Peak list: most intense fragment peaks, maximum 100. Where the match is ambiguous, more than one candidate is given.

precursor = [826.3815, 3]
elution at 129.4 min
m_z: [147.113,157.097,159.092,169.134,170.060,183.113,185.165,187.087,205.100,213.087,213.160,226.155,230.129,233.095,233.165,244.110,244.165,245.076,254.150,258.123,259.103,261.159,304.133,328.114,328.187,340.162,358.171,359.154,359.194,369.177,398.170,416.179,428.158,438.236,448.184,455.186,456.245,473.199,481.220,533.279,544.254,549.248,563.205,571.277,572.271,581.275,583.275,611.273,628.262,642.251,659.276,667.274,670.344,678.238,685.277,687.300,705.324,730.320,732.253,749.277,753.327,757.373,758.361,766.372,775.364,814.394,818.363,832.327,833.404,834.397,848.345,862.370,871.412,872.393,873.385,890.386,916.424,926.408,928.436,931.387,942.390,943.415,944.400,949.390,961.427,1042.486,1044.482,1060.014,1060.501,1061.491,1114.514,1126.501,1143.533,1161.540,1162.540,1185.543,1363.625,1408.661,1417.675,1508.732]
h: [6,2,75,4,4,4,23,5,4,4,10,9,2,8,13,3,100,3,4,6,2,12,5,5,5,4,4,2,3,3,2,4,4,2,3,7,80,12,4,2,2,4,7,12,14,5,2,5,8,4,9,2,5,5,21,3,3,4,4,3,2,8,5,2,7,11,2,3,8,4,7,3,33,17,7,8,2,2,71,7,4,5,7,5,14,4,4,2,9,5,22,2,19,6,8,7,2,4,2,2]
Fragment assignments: {"y2": 244.165, "y4": 456.245, "Imm-W": 159.092, "y10": 928.436, "y9": 871.412, "a2": 185.165, "y11": 1114.514, "b11-H2O": 1143.533, "b9": 961.427, "y5": 571.277, "y8": 814.394, "b2": 213.160, "b10": 1060.501, "y2-H2O": 226.155, "b8": 890.386, "internal TM": 233.095, "b11+i": 1162.540, "y7": 757.373, "y12": 1185.543, "b9-NH3": 944.400, "b7": 775.364, "internal AW": 258.123, "y1": 147.113, "b11": 1161.540, "y6": 670.344, "b9-H2O": 943.415, "internal TMA": 304.133, "b3": 328.187, "internal DPD": 328.114, "b6-NH3": 611.273, "internal TM-CO": 205.100, "internal DP": 213.087, "y11-NH3²⁺": 549.248, "b10-H2O": 1042.486, "internal EGNF": 448.184, "internal WG": 244.110, "internal DE": 245.076, "y3": 359.194, "internal GSVD": 359.154, "y18-H2O²⁺": 916.424, "internal AW-CO": 230.129, "b13": 1363.625, "internal GGGS": 259.103, "y4-H2O": 438.236}
Peptide candidates:
1. LVDEGNFDAVTMAWGGGSVDPDPK (99%)
PTMs: none | Chemical formula: C108H161N27O38S | Calculated mass: 2476.1217 Da | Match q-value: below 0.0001 | Precursor neutral mass: 2476.123 Da | Order taken from the database: L1-V2, E4-F7

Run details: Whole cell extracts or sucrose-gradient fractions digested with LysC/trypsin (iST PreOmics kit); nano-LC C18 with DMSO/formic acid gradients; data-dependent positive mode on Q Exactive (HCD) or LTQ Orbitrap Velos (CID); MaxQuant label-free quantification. Sample conditions: organism: Bdellovibrio bacteriovorus; material: cells; extract: whole cell extract; method: Q Exactive, HCD, 120 min gradient. The peptides come from proteins digested with trypsin. The experiment used HCD for fragmentation.